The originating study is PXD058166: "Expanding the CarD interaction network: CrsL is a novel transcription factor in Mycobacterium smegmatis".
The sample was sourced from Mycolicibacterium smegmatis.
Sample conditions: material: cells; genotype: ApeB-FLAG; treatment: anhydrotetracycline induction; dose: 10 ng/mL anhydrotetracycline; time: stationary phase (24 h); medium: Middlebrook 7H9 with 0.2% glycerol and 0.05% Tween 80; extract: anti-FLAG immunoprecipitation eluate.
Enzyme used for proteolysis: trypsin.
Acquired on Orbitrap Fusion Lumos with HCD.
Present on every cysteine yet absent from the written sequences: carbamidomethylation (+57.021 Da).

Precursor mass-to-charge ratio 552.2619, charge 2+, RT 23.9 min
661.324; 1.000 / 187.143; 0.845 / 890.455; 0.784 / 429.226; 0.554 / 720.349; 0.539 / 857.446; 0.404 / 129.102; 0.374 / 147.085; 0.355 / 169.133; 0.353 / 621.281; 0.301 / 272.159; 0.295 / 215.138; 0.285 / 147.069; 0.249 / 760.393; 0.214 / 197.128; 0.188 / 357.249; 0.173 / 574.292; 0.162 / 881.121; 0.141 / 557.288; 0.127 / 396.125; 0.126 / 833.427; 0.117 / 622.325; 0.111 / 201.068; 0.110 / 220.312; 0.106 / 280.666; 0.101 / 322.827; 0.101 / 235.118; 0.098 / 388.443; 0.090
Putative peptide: MDPVSGDNLR (probable)
Mods: none
Formula: C44H74N14O17S
Theoretical neutral mass: 1102.5077 Da
Explained intensity: 28%
Bond coverage: 4 of 9
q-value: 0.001
Order taken from the database: M1-D2, G6-R10
Fragment assignments:
y6: 661.324
y8 2+: 429.226
y8: 857.446
y7: 760.393
y5: 574.292